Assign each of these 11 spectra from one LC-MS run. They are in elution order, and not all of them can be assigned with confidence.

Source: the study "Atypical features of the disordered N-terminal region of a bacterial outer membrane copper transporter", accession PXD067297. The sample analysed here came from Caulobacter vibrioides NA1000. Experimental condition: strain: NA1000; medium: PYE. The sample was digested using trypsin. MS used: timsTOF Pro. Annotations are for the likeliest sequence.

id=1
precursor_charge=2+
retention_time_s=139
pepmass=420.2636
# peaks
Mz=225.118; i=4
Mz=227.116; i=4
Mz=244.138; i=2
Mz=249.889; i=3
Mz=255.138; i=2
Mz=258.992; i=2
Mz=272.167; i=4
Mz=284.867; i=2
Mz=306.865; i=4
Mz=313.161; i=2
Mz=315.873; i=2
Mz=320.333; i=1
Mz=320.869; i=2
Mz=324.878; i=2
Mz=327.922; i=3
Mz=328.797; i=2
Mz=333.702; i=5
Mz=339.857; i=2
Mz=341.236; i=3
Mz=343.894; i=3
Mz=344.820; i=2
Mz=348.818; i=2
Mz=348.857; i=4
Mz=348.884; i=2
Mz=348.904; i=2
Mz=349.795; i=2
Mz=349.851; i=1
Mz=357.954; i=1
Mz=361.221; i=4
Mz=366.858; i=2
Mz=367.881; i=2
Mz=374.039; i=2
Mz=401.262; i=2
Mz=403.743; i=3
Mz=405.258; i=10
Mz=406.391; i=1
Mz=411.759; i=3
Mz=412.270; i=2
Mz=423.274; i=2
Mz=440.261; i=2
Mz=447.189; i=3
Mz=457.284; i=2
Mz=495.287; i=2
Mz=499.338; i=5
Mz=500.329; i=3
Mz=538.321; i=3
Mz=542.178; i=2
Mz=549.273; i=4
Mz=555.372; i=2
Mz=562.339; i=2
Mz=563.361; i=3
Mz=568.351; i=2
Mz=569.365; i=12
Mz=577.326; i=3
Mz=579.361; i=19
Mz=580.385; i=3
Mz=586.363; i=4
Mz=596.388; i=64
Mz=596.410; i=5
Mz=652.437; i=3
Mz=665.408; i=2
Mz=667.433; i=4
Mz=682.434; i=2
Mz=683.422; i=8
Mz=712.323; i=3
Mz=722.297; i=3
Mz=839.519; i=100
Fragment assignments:
227.116 b2-17
244.138 b2
272.167 y2
411.759 precursor-17(2+)
440.261 b4
499.338 y4
568.351 b5
579.361 y5-17
596.388 y5
665.408 b6
839.519 precursor
Peptide candidates:
1. SRPVKPR	95%

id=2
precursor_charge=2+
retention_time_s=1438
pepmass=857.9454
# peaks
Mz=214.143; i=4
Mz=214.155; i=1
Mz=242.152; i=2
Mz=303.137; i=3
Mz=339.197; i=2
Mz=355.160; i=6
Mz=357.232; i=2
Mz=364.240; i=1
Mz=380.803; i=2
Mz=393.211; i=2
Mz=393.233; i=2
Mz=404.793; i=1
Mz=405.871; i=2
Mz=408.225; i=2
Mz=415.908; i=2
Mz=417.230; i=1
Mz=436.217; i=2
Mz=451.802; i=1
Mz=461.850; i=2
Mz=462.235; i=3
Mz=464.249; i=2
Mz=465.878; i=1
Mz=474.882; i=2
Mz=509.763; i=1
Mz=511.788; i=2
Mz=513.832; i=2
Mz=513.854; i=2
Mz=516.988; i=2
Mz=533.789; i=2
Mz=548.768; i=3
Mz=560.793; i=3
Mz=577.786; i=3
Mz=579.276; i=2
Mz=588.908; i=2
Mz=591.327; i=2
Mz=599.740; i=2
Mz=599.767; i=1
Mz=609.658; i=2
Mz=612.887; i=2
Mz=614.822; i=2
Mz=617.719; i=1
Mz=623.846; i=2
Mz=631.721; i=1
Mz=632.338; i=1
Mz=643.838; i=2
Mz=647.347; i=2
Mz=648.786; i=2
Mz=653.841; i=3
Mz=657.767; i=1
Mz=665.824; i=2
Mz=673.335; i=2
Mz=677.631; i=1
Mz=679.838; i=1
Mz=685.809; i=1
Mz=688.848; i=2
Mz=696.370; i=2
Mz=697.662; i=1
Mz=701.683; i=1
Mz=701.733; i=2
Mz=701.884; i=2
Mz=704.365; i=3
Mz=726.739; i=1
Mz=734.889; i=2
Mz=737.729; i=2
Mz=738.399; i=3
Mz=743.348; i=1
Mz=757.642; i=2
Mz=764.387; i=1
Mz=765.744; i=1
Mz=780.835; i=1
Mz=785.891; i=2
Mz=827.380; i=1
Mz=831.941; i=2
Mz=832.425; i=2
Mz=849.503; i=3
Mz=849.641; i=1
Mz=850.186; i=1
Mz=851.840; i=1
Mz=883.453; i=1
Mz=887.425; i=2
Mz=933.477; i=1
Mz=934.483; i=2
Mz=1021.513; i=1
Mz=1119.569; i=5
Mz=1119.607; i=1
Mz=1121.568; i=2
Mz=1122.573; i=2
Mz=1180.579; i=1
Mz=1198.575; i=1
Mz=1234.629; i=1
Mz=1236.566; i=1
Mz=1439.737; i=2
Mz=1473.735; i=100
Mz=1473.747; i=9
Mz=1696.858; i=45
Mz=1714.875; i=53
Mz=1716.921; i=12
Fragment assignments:
214.155 a2
242.152 b2
339.197 b3
355.160 internal-PAAD
393.211 b4-17
462.235 y3
464.249 b5-17
579.276 b6-17
647.347 y5
679.838 y13-18(2+)
688.848 y13(2+)
704.365 y6
764.387 b8-18
832.425 y7
883.453 b9
933.477 y8
1119.569 y10
1234.629 y11
1439.737 b14
1473.735 y14
1714.875 precursor
Peptide candidates:
1. QIPAADVSTQGGKWEK	99%

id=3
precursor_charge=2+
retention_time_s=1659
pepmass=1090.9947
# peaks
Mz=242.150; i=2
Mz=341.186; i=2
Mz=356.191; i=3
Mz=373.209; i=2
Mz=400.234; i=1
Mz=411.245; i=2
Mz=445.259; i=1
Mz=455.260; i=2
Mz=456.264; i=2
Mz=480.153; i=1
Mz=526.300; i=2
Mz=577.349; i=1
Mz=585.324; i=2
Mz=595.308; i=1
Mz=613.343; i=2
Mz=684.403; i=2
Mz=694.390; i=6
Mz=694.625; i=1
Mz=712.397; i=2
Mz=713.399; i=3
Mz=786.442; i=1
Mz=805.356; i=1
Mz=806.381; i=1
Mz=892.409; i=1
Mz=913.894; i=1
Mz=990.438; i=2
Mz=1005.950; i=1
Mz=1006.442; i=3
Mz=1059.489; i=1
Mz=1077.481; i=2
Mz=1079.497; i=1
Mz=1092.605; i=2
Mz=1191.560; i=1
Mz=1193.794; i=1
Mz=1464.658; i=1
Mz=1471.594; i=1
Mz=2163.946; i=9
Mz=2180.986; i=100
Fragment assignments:
242.150 b3
356.191 b5
455.260 b6
526.300 b7
595.308 b8-18
613.343 b8
684.403 a9
694.390 b9-18
712.397 b9
805.356 y7
990.438 y9
1005.950 y20(2+)
1077.481 y10
1191.560 b13
2180.986 precursor
Peptide candidates:
1. AVAGGVASVMM[Oxidation]NSGQSC[Carbamidomethyl]NAPTR	50%
2. AVAGGVASVM[Oxidation]MNSGQSC[Carbamidomethyl]NAPTR	40%
The doubt is over which residue is modified.

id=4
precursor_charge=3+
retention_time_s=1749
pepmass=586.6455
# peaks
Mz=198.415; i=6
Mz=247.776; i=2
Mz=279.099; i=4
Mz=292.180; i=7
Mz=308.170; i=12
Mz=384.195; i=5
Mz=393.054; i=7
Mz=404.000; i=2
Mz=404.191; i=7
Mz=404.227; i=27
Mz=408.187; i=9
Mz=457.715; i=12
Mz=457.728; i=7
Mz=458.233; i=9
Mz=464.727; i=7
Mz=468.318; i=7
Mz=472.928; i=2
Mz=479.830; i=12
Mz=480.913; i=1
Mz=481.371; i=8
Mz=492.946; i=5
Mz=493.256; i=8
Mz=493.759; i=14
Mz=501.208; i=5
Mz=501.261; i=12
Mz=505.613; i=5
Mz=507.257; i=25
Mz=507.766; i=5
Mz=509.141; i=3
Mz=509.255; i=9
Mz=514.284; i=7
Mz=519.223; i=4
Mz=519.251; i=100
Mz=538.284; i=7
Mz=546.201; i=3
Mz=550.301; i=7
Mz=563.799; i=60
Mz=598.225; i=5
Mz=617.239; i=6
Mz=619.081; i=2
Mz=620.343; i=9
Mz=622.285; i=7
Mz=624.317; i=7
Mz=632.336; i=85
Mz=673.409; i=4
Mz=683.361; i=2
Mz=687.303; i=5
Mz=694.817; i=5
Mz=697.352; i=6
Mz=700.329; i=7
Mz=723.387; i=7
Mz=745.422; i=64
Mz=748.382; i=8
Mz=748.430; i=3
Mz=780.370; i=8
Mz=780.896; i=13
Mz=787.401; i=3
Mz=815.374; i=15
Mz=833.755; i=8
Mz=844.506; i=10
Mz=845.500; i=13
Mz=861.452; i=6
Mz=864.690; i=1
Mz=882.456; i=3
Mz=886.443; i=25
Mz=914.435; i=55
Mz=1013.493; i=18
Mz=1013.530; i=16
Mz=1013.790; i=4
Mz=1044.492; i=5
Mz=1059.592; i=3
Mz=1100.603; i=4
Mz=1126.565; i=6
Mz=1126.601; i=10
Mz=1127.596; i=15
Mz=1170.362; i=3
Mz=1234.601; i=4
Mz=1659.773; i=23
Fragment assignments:
279.099 internal-YD
404.227 y4
408.187 b7(2+)
457.728 b8(2+)
501.208 internal-AEHY
507.257 b9(2+)
519.251 y5
563.799 b10(2+)
620.343 b11(2+)
632.336 y6
700.329 b6
745.422 y7
815.374 b7
886.443 a8
914.435 b8
1013.493 b9
1126.601 b10
Peptide candidates:
1. AKAEHYDVVLIDTAGR	90%

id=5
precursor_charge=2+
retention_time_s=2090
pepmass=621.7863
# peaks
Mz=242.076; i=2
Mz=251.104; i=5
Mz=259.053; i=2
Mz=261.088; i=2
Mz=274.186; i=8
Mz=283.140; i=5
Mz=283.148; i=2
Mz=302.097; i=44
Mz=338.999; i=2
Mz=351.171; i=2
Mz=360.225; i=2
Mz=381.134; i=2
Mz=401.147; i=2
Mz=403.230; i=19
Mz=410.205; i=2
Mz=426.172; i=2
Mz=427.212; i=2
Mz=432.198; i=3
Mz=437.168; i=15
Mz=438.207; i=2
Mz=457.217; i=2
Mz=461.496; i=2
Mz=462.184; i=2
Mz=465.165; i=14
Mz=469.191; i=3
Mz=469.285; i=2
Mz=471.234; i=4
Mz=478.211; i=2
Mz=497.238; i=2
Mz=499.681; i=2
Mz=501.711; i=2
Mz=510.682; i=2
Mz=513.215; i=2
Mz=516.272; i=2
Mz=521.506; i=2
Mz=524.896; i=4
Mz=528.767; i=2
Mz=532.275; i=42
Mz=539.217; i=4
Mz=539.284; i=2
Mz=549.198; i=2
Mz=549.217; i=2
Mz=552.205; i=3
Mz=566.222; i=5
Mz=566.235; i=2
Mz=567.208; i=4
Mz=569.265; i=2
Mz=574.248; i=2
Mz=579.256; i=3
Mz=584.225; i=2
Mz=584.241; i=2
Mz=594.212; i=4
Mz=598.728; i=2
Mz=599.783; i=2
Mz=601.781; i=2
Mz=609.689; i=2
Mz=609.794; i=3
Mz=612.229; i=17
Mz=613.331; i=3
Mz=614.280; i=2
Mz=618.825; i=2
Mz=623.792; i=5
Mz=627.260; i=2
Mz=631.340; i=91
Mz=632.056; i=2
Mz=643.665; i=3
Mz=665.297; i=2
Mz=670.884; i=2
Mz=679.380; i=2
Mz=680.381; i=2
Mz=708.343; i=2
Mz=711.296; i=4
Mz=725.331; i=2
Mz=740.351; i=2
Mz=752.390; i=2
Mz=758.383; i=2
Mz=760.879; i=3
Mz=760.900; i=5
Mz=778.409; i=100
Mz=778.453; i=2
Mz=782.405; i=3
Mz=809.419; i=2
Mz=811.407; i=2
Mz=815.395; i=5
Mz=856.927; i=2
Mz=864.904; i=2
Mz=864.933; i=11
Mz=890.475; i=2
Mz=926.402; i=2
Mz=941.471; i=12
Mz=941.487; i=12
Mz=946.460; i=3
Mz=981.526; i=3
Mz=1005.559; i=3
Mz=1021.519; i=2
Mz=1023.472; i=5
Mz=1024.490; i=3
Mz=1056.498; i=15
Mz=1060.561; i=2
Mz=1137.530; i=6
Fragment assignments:
274.186 y2
302.097 b3
403.230 y3
410.205 internal-YFV
437.168 a4
465.165 b4
471.234 y7(2+)
532.275 y4
594.212 b5-18
612.229 b5
613.331 y5-18
631.340 y5
711.296 b6
778.409 y6
941.471 y7
1056.498 y8
Peptide candidates:
1. DADYFVEEVR	99%

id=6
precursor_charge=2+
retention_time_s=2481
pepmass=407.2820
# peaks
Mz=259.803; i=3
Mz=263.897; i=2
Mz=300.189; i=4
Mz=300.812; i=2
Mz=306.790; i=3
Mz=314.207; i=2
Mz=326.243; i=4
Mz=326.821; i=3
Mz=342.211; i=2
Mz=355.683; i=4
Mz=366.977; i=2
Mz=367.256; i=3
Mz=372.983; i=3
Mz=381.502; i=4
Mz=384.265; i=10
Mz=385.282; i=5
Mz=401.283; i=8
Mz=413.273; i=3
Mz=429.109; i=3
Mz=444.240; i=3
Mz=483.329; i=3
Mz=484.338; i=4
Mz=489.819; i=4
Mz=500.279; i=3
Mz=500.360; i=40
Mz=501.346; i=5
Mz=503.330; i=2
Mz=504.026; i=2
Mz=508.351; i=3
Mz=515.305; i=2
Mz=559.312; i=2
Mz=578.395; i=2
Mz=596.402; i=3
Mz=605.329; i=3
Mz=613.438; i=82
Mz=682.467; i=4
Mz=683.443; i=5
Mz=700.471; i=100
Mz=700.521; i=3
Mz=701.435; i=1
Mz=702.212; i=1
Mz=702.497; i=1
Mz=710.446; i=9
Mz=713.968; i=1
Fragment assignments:
300.189 internal-SIV
314.207 b3
326.243 internal-IVL
384.265 y3-17
385.282 a4
401.283 y3
413.273 b4
483.329 y4-17
500.360 y4
508.351 b5-18
613.438 y5
682.467 y6-18
683.443 y6-17
700.471 y6
Peptide candidates:
1. ISIVLLR	98%

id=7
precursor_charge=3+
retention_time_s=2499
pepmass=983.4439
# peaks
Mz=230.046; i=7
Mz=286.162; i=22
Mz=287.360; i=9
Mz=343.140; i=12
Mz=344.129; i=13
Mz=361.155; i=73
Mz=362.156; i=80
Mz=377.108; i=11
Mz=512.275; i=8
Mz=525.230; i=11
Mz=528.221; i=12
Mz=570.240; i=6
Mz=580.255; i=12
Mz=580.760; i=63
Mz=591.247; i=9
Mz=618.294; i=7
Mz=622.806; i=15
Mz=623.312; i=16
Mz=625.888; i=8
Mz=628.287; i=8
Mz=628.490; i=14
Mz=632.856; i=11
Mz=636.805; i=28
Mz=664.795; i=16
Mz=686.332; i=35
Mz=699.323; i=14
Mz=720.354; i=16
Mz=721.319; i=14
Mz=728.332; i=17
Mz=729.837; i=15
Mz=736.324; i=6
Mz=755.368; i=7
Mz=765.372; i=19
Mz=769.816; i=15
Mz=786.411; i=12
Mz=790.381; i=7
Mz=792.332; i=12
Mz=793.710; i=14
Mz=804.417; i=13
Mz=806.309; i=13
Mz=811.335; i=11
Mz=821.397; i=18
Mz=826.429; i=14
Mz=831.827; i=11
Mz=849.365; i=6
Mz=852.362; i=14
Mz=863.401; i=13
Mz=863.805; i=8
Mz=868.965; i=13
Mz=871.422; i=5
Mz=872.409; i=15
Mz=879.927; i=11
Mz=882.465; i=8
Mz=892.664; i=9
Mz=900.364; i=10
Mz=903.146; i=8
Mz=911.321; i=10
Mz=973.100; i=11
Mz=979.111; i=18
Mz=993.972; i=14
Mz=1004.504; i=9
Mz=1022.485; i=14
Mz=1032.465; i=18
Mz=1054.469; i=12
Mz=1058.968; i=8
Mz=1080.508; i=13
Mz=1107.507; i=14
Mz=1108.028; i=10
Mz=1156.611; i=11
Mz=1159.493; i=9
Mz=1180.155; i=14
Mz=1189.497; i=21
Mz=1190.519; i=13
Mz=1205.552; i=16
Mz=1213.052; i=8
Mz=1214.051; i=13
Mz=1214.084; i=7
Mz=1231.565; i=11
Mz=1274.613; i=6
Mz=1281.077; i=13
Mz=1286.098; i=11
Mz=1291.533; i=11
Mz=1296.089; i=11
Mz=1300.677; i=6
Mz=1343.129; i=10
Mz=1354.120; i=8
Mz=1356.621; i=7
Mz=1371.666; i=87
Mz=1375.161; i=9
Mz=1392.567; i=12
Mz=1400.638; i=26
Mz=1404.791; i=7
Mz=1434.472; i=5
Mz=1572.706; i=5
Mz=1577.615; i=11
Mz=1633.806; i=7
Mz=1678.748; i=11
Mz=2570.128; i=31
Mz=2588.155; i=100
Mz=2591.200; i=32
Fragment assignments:
344.129 y3-17
361.155 y3
377.108 b3
580.255 b10(2+)
618.294 b5
628.287 b11-17(2+)
636.805 b11(2+)
686.332 b12(2+)
792.332 y7
821.397 b14-17(2+)
849.365 y8
871.422 b15-18(2+)
900.364 b8-17
1107.507 b21(2+)
1159.493 b10
1189.497 y12
1213.052 b23(2+)
1286.098 b24-17(2+)
1343.129 b25(2+)
1371.666 b12
2570.128 b24-18
2588.155 b24
Peptide candidates:
1. TC[Carbamidomethyl]DIKDPSQNIVWTTPEGGGGPNYPNM	90%

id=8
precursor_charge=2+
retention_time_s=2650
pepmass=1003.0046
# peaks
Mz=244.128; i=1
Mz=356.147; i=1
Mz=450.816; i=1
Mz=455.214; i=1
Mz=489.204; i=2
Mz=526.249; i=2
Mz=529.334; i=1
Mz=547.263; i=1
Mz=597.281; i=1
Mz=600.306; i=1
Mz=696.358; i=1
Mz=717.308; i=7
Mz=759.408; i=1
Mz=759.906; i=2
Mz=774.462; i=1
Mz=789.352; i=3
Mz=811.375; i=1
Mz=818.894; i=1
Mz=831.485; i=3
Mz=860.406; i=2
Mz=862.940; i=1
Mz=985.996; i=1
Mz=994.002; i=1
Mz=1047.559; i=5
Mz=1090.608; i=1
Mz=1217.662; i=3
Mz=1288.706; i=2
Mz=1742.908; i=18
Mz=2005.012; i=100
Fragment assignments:
356.147 internal-PEE
455.214 internal-PEEV
489.204 b4
526.249 internal-PEEVA
717.308 b6
774.462 y7
831.485 y8
994.002 precursor-18(2+)
1047.559 y10
1217.662 y12
1288.706 y13
1742.908 y17
2005.012 precursor
Peptide candidates:
1. FDPEEVAAVSEGFVRPGAK	90%

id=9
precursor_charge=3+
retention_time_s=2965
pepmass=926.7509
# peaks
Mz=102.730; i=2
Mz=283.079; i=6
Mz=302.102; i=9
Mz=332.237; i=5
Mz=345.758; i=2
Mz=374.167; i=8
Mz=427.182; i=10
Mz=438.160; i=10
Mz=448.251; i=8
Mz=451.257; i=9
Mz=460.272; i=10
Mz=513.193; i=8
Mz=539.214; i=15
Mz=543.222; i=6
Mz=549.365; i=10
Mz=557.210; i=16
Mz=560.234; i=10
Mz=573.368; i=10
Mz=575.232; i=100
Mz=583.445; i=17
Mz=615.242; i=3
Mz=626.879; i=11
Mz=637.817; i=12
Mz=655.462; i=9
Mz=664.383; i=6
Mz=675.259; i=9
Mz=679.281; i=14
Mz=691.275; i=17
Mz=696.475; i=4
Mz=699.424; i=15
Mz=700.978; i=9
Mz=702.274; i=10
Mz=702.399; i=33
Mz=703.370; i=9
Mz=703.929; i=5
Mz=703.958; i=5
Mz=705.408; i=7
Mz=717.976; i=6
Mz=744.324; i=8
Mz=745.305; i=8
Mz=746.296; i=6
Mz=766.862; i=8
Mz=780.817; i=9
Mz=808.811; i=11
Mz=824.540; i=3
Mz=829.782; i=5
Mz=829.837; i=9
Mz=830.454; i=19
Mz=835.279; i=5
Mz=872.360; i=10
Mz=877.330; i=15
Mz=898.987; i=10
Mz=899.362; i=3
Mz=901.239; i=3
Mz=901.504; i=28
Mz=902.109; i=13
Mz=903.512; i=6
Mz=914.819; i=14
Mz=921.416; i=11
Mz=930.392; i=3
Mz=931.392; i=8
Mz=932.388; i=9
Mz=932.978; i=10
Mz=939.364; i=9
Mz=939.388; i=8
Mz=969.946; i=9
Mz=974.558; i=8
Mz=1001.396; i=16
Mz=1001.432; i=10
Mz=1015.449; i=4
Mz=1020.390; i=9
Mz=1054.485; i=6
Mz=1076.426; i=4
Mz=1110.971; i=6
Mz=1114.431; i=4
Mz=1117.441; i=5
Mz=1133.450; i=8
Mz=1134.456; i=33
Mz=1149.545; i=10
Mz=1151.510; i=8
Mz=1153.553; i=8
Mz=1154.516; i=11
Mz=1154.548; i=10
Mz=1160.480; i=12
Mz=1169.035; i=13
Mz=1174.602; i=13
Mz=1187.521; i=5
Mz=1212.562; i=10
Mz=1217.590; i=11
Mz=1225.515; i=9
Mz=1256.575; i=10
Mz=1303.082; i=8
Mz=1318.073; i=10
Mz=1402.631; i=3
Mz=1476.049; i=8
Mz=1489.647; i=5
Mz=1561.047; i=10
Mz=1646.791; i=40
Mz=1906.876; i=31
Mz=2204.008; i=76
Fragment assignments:
427.182 internal-PAEE
451.257 y8(2+)
460.272 y4
557.210 b5-18
560.234 internal-PFEAD
573.368 y5
575.232 b5
675.259 internal-PFEADD
702.399 y6
766.862 y14-17(2+)
830.454 y7
872.360 b8
901.504 y8
1001.396 b9
1114.431 b10-18
1646.791 y15
1906.876 y17
2204.008 y20
Peptide candidates:
1. TDEQTPAEEMPFEADDAAQEIEALK	90%

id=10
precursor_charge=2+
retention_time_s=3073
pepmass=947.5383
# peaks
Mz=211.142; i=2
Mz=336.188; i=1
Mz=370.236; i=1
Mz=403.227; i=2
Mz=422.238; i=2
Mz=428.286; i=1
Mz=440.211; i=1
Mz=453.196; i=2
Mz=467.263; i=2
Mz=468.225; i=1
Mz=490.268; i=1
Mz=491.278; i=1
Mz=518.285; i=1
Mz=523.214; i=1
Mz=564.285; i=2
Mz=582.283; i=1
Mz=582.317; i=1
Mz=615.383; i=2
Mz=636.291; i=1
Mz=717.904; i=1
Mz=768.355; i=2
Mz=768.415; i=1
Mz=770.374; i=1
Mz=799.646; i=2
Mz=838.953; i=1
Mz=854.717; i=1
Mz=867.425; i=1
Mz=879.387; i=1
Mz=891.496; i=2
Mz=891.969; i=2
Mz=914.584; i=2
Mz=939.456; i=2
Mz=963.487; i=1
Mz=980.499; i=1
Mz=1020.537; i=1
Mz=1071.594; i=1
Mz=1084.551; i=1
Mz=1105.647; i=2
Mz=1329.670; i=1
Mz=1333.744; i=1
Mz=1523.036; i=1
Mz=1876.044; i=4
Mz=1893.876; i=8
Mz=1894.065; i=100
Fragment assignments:
211.142 b2
403.227 y4
467.263 b5
564.285 b6-18
582.283 b6
615.383 y6
636.291 b7-17
768.355 b8
914.584 y9
963.487 b10-17
980.499 b10
1894.065 precursor
Peptide candidates:
1. LPAANDADLVTVVLVQGAK	90%

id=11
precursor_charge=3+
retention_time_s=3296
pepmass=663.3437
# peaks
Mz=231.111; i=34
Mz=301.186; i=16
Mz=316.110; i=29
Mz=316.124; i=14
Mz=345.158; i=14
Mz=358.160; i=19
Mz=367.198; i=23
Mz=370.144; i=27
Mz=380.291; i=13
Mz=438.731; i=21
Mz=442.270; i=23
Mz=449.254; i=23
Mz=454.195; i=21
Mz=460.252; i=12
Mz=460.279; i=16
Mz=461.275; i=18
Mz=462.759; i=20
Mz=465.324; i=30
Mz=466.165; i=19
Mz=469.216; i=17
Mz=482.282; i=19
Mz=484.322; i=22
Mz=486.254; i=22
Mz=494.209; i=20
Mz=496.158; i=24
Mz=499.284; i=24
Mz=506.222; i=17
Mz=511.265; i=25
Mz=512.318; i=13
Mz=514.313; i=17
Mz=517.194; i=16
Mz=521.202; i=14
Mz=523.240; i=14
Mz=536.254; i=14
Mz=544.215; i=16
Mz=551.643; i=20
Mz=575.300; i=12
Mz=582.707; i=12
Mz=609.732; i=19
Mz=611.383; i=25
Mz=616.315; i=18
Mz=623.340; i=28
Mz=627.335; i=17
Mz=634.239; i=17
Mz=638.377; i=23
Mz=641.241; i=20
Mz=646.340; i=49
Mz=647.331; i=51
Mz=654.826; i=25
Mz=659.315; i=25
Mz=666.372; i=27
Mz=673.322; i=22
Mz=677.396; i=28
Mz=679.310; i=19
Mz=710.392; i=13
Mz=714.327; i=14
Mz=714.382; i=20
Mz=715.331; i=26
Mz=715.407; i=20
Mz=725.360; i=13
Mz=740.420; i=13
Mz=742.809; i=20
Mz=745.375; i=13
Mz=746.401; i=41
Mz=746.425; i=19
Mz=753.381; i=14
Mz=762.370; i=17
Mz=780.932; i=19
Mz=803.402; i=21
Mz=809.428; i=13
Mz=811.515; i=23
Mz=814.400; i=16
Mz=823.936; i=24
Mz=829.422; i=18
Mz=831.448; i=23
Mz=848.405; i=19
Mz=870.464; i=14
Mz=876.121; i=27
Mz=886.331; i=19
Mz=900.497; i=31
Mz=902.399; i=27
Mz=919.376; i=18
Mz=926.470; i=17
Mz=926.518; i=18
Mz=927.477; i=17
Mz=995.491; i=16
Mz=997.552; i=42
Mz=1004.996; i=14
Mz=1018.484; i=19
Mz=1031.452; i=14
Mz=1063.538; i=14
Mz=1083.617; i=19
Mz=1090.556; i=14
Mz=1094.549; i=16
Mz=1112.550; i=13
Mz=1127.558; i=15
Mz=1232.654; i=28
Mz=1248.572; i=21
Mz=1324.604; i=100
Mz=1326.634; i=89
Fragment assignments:
438.731 y8(2+)
442.270 y4-18
460.279 y4
575.300 y5
611.383 b6
646.340 y6
740.420 b7
926.470 b9
927.477 b9 iso1
1094.549 b10-18
1112.550 b10
1248.572 y11
Peptide candidates:
1. IVLEGVEEGWMVADEIAK	90%